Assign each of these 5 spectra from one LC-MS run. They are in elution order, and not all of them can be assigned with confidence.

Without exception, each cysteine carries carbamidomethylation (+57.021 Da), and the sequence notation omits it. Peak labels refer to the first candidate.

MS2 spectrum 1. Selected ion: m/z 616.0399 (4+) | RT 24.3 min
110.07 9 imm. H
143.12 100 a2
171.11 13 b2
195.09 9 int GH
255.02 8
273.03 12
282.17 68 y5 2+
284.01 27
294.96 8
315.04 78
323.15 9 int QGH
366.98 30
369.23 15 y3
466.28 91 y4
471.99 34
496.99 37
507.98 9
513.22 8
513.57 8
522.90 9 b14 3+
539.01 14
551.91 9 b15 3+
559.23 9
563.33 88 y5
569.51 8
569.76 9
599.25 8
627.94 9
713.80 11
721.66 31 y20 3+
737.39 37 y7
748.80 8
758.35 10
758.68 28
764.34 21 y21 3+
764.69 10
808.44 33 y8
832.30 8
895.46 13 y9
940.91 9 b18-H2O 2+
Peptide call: GIQGHQASEKDM(+15.99)MHSASSPPPPR (50%); else GIQGHQASEKDMM(+15.99)HSASSPPPPR (40%)
Protein's organism: Homo sapiens; Observed mass: 2460.130 Da

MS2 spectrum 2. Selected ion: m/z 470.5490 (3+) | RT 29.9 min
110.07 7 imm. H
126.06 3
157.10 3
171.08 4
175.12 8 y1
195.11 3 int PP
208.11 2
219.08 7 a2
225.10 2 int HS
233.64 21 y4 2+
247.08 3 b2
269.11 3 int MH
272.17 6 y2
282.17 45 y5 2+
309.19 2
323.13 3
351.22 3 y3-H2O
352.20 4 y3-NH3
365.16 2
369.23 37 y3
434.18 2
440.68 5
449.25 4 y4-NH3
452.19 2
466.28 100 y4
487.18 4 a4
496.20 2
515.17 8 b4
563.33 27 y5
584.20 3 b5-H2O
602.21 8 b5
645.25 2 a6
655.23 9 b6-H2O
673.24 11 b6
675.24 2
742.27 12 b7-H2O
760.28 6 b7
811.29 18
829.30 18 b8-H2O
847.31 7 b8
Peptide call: DMMHSASSPPPPR (99%)
Mods: none; Protein's organism: Homo sapiens; Observed mass: 1408.625 Da

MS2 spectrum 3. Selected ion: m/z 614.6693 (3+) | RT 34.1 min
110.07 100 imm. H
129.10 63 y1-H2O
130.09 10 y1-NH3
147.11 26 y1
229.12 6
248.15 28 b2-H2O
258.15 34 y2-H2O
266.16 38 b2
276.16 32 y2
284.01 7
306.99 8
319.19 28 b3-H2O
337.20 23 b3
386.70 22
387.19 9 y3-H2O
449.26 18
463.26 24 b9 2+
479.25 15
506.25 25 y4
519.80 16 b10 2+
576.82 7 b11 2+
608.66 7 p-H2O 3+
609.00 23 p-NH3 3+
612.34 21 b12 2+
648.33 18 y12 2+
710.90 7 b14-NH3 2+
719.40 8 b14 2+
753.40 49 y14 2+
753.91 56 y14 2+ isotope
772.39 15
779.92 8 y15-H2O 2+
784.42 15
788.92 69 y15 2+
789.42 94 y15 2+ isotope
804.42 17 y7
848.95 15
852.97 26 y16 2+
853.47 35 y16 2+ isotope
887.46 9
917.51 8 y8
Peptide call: HKAPLSGPHINAITEEK (99%)
Mods: none; Protein's organism: Homo sapiens; Observed mass: 1840.986 Da

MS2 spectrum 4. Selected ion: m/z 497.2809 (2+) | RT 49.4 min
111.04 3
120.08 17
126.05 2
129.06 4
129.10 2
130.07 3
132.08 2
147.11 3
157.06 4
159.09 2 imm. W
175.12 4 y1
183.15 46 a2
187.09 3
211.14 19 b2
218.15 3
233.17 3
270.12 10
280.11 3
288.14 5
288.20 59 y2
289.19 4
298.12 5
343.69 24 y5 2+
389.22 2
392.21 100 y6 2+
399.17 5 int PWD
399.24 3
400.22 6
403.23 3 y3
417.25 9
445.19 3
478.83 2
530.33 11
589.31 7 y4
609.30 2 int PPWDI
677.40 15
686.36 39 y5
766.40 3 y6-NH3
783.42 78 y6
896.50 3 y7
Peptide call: PLPPWDIR (99%)
Mods: none; Protein's organism: Homo sapiens; Observed mass: 992.547 Da

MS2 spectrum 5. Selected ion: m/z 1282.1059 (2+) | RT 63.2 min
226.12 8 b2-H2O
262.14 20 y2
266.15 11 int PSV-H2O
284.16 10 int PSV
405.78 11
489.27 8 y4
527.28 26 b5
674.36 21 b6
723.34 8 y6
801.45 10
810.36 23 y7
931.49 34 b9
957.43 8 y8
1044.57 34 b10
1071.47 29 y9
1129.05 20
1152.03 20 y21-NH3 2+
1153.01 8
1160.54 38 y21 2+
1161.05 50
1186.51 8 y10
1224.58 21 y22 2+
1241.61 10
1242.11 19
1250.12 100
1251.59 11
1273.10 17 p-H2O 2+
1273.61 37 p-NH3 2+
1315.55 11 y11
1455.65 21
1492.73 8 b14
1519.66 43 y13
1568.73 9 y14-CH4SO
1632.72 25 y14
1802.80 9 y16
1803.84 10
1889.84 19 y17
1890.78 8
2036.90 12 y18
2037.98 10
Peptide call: DKPSVFSGLLGFEDNFSSM(+15.99)NLDK (99%)
Mods: oxidation on M19; Protein's organism: Homo sapiens; Observed mass: 2562.197 Da

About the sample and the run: The biological material was derived from Homo sapiens. Digestion was done with trypsin. Fragmentation type: HCD.